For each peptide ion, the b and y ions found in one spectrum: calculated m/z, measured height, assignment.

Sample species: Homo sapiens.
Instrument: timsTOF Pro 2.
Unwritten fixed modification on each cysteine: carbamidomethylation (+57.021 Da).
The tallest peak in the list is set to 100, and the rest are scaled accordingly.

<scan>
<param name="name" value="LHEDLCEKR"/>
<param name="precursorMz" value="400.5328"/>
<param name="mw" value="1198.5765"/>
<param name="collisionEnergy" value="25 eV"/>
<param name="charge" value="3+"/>
<mz>303.214 353.189 432.257 543.753 592.287 608.304 705.371 820.398</mz>
<rel>83 17 47 61 47 36 31 100</rel>
<ann>"y2+" "y5++" "y3+" "y8++" "y4+" "b5+" "y5+" "y6+"</ann>
</scan>

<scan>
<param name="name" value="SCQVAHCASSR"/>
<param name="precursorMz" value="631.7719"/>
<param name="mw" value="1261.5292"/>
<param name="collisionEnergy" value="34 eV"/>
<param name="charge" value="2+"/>
<mz>248.070 349.183 376.129 420.220 475.197 546.234 580.251 717.310 788.347 887.415 1015.474</mz>
<rel>32 64 14 35 100 56 26 28 11 53 27</rel>
<ann>"b2+" "y3+" "b3+" "y4+" "b4+" "b5+" "y5+" "y6+" "y7+" "y8+" "y9+"</ann>
</scan>

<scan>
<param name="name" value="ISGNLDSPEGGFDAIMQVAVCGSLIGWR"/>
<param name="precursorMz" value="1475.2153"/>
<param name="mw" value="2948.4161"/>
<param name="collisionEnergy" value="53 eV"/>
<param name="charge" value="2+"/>
<mz>531.304 644.388 948.472 1118.578 1217.646 1473.686 1476.745</mz>
<rel>76 100 100 17 36 16 63</rel>
<ann>"y4+" "y5+" "y8+" "y10+" "y11+" "b15+" "y13+"</ann>
</scan>

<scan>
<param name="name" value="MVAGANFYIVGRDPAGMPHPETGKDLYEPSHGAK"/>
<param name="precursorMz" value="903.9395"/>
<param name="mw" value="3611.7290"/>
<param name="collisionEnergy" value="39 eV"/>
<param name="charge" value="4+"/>
<mz>231.116 596.315 640.334 814.899 888.421 1110.031 1116.532 1306.623 1323.640</mz>
<rel>80 31 12 68 24 67 100 58 47</rel>
<ann>"b2+" "y6+" "b12++" "y15++" "y8+" "y21++" "y10+" "b25++" "y25++"</ann>
</scan>